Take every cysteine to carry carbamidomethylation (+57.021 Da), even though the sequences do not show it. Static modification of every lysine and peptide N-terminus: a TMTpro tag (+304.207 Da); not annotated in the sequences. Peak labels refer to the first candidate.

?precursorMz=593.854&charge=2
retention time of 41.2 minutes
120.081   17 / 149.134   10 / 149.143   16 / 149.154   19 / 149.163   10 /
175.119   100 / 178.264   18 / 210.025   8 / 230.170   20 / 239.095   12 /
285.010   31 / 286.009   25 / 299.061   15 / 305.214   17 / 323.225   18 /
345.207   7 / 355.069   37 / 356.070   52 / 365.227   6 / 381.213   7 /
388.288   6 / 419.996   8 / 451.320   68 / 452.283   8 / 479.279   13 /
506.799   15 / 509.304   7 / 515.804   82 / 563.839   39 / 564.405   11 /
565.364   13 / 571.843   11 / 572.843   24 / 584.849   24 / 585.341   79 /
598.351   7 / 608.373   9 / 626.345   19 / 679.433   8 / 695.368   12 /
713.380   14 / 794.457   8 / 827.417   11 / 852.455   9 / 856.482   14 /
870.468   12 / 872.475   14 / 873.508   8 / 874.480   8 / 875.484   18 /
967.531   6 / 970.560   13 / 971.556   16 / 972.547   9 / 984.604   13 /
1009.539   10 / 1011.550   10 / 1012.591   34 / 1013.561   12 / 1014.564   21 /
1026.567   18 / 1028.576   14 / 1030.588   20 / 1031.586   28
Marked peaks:
175.119: y1
585.341: precursor-NH3^2
1012.591: b6
584.849: precursor-H2O^2
305.214: cleaved tag
120.081: Imm-F
506.799: b6^2
856.482: b5
608.373: b3
452.283: b1
509.304: b2
Top hit: FGVTFRR
Match confidence: 90%
Alternative assignments: n/a
Chemical formula: C49[13C]7H88N14[15N]2O12; Matched intensity: 26%; Cleavages seen: 5 of 6; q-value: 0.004; Source protein: Myomesin 2 (Myom2, Q14BI5); Position in protein: 284-290; Taxon: Mus musculus; Precursor neutral mass: 1185.693 Da; Order not fixed by the main ion series: T4-F5

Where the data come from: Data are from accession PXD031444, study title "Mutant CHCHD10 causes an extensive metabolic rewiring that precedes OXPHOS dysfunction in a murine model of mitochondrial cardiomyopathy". Origin (species): Mus musculus. Conditions of this sample: material: heart. enzyme=trypsin. Fragmentation: HCD; instrument: Orbitrap Fusion Lumos.